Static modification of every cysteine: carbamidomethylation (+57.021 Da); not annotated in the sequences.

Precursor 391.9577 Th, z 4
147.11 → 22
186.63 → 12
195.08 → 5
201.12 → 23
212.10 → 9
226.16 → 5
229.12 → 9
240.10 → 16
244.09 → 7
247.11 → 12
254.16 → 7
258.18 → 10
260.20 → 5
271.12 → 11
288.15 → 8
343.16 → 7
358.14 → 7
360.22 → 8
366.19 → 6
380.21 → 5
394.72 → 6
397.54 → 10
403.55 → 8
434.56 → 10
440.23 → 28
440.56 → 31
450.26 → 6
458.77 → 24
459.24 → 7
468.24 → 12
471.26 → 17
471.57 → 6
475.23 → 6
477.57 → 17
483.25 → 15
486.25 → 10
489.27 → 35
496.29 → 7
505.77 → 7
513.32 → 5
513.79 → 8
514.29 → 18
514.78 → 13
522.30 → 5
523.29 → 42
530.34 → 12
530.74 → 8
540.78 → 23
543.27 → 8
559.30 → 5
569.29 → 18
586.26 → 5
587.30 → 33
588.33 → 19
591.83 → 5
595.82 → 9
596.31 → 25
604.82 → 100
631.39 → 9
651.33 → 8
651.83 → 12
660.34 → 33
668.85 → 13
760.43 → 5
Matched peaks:
147.11 → y1
260.20 → y2
530.34 → y4
631.39 → y5
760.43 → y6
458.77 → y7^2+
523.29 → y8^2+
604.82 → y9^2+
403.55 → y9^3+
668.85 → y10^2+
229.12 → b2
513.32 → y4-17
450.26 → y7-17^2+
514.29 → y8-18^2+
514.78 → y8-17^2+
595.82 → y9-18^2+
596.31 → y9-17^2+
660.34 → y10-17^2+
201.12 → a2
First choice: VEQYERETNRLK
Estimated confidence: secure
Mods: none | Molecular formula: C66H109N21O23 | Intensity explained: 42% | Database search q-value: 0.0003
Likely also present: MRPTTVENVK, charge 3, m/z 392.21; its peaks: b2 288.15, y3 360.22, b4 486.25, y4 489.27, b5 587.30, y5 588.33

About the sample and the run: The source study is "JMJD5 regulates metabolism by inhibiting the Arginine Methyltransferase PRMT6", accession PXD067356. Organisms in this study: Homo sapiens and Mus musculus. Recorded for this sample: genotype: JMJD5 wild type. Digestion: trypsin. Fragmentation by HCD; spectra measured on Orbitrap Fusion Lumos.